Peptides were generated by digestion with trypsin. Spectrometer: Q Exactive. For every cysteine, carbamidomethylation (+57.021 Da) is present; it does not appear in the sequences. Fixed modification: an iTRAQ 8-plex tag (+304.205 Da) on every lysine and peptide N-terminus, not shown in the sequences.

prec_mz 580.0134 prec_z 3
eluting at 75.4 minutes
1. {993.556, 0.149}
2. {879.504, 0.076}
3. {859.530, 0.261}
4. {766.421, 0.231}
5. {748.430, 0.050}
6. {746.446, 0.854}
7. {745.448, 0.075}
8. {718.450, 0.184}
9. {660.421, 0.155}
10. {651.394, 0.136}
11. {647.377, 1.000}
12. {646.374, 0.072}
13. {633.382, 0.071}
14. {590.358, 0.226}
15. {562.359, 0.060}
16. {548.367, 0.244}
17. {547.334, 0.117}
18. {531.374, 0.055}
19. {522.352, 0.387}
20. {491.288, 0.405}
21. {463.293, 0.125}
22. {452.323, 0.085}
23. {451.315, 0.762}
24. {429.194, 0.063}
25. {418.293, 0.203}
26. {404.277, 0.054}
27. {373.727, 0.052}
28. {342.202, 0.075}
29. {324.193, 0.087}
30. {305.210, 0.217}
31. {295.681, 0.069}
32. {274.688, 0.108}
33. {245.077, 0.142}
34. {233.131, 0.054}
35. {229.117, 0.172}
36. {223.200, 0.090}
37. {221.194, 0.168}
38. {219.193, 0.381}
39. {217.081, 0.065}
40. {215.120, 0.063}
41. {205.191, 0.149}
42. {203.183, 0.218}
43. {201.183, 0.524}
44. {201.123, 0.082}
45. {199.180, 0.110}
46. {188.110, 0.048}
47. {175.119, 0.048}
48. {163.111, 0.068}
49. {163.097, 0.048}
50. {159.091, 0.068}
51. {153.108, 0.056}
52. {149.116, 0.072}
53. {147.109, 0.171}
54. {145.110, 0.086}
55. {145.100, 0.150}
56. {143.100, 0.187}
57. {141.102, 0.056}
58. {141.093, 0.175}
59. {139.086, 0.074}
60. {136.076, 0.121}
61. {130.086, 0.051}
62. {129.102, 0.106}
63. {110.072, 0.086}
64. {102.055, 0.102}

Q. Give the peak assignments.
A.
451.315  y1+ +K
522.352  y2+ +A
651.394  y3+ +E
766.421  y4+ +D
879.504  y5+ +L
491.288  b1+ +W
590.358  b2+ +V
647.377  b3+ +G
746.446  b4+ +V
859.530  b5+ +I
633.382  y3-H2O+
463.293  a1+
562.359  a2+
718.450  a4+
201.123  LD-CO internal
217.081  DE-CO internal
229.117  LD internal
245.077  DE internal
342.202  ILD internal
429.194  LDEA internal
102.055  immonium E
159.091  immonium W
305.210  whole tag

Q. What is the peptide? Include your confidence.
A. WVGVILDEAK (confidence 99%)

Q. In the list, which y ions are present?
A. y1, y2, y3, y4 and y5.

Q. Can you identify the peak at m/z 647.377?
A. Ion b3+ is the peak at m/z 647.377: the first 3 residues (WVG), charge 1+.

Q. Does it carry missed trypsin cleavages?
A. Missed cleavages: none.

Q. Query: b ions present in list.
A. b1, b2, b3, b4 and b5.